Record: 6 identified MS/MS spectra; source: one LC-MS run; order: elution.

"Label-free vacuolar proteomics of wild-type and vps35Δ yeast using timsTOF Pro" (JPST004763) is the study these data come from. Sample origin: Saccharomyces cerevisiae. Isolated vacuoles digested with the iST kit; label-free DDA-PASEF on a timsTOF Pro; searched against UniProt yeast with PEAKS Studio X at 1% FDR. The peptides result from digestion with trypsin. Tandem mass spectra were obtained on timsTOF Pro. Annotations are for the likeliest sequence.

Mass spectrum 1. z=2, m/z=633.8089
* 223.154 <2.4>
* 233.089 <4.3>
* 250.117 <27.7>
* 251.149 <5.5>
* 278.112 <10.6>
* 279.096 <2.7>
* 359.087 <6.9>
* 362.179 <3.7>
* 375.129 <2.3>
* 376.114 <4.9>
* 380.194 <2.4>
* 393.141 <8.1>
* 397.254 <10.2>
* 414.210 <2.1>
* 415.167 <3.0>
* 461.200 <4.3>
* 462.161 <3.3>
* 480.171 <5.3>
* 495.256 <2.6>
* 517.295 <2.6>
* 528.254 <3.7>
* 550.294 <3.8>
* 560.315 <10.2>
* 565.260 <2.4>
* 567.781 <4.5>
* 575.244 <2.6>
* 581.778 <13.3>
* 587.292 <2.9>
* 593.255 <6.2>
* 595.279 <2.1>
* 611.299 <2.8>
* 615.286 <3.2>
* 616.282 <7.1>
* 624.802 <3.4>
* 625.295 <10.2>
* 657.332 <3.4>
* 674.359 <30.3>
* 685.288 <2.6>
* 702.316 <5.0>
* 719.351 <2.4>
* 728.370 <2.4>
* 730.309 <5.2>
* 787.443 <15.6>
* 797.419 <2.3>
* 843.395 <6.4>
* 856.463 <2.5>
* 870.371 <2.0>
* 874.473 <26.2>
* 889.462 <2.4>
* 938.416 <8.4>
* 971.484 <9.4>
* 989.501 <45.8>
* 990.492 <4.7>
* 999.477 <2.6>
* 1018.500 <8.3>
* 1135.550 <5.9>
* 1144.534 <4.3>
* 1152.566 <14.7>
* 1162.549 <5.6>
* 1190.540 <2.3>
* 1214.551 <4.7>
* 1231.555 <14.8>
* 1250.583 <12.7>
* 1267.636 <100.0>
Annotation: 223.15 [int(HL-CO)] | 250.12 [a2] | 251.15 [int(HL)] | 278.11 [b2] | 279.10 [int(YD)] | 375.13 [b3-H2O] | 376.11 [b3-NH3] | 393.14 [b3] | 397.25 [y3] | 414.21 [int(YHL)] | 462.16 [b4-H2O] | 480.17 [b4] | 495.26 [y8^2] | 528.25 [int(LNYH)] | 560.32 [y4] | 565.26 [a5] | 567.78 [y9-H2O^2] | 575.24 [b5-H2O] | 593.26 [b5] | 624.80 [precursor-H2O^2] | 625.30 [precursor-NH3^2] | 657.33 [y5-NH3] | 674.36 [y5] | 787.44 [y6] | 856.46 [y7-H2O] | 874.47 [y7] | 971.48 [y8-H2O] | 989.50 [y8] | 1135.55 [y9-NH3] | 1152.57 [y9]
Match: NYDSLNYHLK
Est. probability: 99%
Elemental formula: C57H83N15O18 | Precursor mass error: -0.6 ppm | Intensity explained: 52% | Bonds covered: 7 of 9 | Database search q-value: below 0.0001 | Source protein: Nucleoporin NUP170 (NUP170, P38181) | Neutral mass: 1265.603 Da

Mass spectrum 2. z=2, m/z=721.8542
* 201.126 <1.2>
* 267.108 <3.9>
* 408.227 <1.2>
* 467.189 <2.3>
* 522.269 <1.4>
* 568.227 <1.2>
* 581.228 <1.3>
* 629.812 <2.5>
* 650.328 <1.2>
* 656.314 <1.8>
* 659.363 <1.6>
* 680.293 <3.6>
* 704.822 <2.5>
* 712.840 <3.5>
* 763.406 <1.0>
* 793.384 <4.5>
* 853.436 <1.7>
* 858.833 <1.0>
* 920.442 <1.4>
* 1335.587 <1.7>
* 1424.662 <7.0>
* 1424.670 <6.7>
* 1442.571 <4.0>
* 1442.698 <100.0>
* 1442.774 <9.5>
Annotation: 267.11 [b2] | 408.23 [y3] | 467.19 [b4] | 522.27 [y4] | 581.23 [b5] | 650.33 [y5] | 680.29 [b6] | 712.84 [precursor-H2O^2] | 763.41 [y6] | 793.38 [b7] | 1442.70 [precursor]
Match: HEAENVLQNFNK
Est. probability: 90%
Elemental formula: C62H95N19O21 | Precursor mass error: -0.8 ppm | Intensity explained: 74% | Bonds covered: 7 of 11 | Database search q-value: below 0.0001 | Source protein: Protein NRD1 (NRD1, P53617) | Neutral mass: 1441.694 Da

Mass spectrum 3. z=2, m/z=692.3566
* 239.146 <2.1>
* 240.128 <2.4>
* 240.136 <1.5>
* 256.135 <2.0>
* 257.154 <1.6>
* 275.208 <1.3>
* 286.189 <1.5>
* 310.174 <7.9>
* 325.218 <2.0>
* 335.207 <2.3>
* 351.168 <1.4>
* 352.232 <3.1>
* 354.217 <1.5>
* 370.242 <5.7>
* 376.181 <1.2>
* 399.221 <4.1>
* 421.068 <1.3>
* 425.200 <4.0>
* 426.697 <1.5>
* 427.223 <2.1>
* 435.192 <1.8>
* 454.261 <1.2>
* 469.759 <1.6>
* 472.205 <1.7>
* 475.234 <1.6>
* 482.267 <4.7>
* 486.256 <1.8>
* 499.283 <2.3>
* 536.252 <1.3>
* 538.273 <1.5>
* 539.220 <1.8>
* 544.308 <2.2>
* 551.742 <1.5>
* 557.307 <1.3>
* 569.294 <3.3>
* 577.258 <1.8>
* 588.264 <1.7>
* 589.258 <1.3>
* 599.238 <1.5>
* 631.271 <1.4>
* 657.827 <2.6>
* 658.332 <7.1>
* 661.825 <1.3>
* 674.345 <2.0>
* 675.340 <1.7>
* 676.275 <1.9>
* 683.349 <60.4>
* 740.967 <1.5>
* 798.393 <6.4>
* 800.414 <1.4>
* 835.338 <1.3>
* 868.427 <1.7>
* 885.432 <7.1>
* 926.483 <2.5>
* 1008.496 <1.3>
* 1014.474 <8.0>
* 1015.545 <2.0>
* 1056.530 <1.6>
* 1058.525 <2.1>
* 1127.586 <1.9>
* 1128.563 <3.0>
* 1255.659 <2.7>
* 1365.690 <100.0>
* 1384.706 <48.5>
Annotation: 239.15 [b2-H2O] | 240.14 [b2-NH3] | 310.17 [y2] | 352.23 [b3-H2O] | 370.24 [b3] | 425.20 [y3] | 499.28 [b4] | 569.29 [b5-NH3] | 588.26 [y4] | 683.35 [precursor-H2O^2] | 798.39 [y6] | 885.43 [y7] | 1014.47 [y8] | 1056.53 [b9-H2O] | 1255.66 [y10]
Match: QKLESPLYDYK
Est. probability: 99%
Elemental formula: C64H98N14O20 | Precursor mass error: -6.9 ppm | Intensity explained: 33% | Bonds covered: 7 of 10 | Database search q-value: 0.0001 | Source protein: Triacylglycerol lipase 4 (TGL4, P36165) | Neutral mass: 1382.699 Da

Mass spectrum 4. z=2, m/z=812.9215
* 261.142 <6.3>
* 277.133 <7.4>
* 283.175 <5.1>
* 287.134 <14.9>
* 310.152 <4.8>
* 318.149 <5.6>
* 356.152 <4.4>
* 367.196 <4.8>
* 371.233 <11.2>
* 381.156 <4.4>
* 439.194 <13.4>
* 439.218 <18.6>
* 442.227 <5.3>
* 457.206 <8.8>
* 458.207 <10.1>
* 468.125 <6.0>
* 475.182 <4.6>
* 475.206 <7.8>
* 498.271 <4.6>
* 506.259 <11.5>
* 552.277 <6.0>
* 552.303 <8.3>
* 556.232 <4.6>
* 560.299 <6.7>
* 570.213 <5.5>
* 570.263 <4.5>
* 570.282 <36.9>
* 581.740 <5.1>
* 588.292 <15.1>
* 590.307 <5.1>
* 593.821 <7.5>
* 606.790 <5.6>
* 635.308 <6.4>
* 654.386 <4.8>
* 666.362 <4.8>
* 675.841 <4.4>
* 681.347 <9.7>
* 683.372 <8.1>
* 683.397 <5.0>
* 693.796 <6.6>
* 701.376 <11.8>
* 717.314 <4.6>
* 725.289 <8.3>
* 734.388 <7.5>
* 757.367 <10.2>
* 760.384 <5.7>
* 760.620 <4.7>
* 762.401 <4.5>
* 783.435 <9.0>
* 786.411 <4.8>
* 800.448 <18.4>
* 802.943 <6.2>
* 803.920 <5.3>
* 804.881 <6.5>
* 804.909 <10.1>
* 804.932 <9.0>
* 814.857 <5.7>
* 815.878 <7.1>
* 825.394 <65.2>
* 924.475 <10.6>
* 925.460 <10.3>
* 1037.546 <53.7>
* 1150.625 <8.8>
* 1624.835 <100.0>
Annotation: 287.13 [b3] | 356.15 [b4-H2O] | 439.22 [y3] | 457.21 [b5-H2O] | 475.21 [b5] | 552.30 [y4] | 560.30 [a6] | 570.28 [b6-H2O] | 588.29 [b6] | 681.35 [y5] | 683.37 [b7-H2O] | 701.38 [b7] | 762.40 [y14^2] | 783.44 [b8-NH3] | 800.45 [b8] | 803.92 [precursor-H2O^2] | 825.39 [y7] | 924.48 [y8] | 1037.55 [y9] | 1150.63 [y10] | 1624.84 [precursor]
Match: TGQSTILVGSEIYEK
Est. probability: 99%
Elemental formula: C71H117N17O26 | Precursor mass error: -4.4 ppm | Intensity explained: 60% | Bonds covered: 9 of 14 | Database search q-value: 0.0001 | Source protein: Cell division control protein 53 (CDC53, Q12018) | Neutral mass: 1623.828 Da

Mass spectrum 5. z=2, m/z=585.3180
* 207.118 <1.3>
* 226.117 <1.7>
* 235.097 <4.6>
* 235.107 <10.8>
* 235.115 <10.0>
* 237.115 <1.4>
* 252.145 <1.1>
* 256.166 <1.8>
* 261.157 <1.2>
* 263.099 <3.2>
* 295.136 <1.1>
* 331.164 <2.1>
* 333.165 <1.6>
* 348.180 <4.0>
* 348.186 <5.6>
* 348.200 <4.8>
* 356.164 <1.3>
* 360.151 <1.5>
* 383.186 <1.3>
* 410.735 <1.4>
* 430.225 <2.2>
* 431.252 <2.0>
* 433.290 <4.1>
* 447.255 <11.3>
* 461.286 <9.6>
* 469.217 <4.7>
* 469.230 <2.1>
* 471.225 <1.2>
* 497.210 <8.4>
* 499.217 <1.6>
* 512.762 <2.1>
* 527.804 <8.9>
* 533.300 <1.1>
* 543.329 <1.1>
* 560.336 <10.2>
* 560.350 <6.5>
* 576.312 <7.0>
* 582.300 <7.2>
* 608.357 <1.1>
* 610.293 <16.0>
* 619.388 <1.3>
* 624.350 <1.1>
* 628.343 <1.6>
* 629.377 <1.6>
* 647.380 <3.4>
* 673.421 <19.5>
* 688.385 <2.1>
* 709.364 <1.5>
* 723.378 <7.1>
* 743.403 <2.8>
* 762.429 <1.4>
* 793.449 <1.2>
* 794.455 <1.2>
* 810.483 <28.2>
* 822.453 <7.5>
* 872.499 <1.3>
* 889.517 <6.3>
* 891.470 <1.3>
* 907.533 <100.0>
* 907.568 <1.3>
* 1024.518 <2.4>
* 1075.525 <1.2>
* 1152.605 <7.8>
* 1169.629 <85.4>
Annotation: 235.11 [a2] | 261.16 [y2] | 263.10 [b2] | 331.16 [y3-NH3] | 348.19 [y3] | 348.20 [int(PHL)] | 360.15 [b3] | 430.23 [y4-NH3] | 447.26 [y4] | 461.29 [int(PHLI)] | 469.22 [a4] | 497.21 [b4] | 527.80 [y9^2] | 560.34 [y5] | 560.35 [int(PHLIV)] | 576.31 [precursor-H2O^2] | 582.30 [a5] | 610.29 [b5] | 647.38 [int(PHLIVS)] | 673.42 [y6] | 723.38 [b6] | 793.45 [y7-NH3] | 794.46 [a7] | 810.48 [y7] | 822.45 [b7] | 889.52 [y8-H2O] | 891.47 [b8-H2O] | 907.53 [y8] | 1169.63 [precursor]
Match: DFPHLIVSNK
Est. probability: 99%
Elemental formula: C54H84N14O15 | Precursor mass error: -2.2 ppm | Intensity explained: 83% | Bonds covered: 8 of 9 | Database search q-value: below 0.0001 | Source protein: Translocation protein SEC62 (SEC62, P21825) | Neutral mass: 1168.621 Da

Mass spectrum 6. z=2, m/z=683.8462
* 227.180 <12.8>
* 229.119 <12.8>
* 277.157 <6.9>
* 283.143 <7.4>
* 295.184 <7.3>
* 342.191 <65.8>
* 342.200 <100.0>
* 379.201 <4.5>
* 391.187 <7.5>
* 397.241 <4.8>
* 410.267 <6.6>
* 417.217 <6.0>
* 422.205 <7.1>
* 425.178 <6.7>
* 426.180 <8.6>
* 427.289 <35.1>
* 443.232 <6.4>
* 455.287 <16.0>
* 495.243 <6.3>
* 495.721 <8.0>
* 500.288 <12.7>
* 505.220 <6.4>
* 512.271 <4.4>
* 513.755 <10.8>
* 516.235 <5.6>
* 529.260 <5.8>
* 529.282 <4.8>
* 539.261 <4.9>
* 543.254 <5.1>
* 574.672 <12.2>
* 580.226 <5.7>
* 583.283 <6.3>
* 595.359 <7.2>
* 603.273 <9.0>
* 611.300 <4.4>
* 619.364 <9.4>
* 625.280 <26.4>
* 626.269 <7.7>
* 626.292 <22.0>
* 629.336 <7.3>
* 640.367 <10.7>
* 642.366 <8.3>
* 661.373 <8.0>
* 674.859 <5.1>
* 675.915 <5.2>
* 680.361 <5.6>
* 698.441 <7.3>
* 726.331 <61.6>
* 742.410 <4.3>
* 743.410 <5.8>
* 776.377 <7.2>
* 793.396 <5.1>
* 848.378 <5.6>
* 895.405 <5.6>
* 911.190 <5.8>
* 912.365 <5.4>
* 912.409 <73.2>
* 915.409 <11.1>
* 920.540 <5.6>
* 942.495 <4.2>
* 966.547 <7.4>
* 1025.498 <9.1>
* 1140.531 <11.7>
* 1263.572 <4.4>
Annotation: 342.20 [b3] | 391.19 [y3] | 427.29 [a4] | 455.29 [b4] | 625.28 [y5] | 726.33 [y6] | 742.41 [b6] | 912.41 [y7] | 1025.50 [y8] | 1140.53 [y9]
Match: LLDIWTSFDEK
Est. probability: 99%
Elemental formula: C64H95N13O20 | Precursor mass error: -2.8 ppm | Intensity explained: 43% | Bonds covered: 6 of 10 | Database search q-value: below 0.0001 | Source protein: Transcription factor tau 138 kDa subunit (TFC3, P34111) | Neutral mass: 1365.678 Da